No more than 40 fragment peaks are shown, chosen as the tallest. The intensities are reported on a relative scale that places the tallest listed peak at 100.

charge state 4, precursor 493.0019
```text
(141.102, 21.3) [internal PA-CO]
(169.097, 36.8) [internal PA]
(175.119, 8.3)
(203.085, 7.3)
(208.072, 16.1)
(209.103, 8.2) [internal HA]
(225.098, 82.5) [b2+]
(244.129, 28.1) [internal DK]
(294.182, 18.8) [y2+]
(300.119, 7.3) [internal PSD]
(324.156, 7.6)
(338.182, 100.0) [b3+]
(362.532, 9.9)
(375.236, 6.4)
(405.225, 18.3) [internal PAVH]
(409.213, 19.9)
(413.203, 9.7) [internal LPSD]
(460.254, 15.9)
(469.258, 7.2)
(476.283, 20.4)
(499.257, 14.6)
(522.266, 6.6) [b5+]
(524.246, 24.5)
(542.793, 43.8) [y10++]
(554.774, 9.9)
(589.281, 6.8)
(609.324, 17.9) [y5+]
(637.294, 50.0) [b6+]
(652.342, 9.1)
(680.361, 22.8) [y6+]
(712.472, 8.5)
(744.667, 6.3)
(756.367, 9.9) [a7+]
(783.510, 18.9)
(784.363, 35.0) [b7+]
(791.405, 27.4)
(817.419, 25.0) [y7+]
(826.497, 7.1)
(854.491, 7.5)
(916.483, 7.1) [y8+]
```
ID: SHLPSDFTPAVHASLDKF 0.99
Calculated mass: 1967.9741 Da | Error: +2.2 ppm | Intensity explained: 68% | Backbone bonds with an ion: 11 of 17 | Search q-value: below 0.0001 | Species: Bos taurus | Neutral mass: 1967.978 Da | Order not shown by the fragments: S1-H2, P4-S5, P9-A10, S14-D16, K17-F18

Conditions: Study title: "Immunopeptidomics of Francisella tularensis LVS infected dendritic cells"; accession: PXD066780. Enzyme: none (no digestion step). Data were collected on Q Exactive.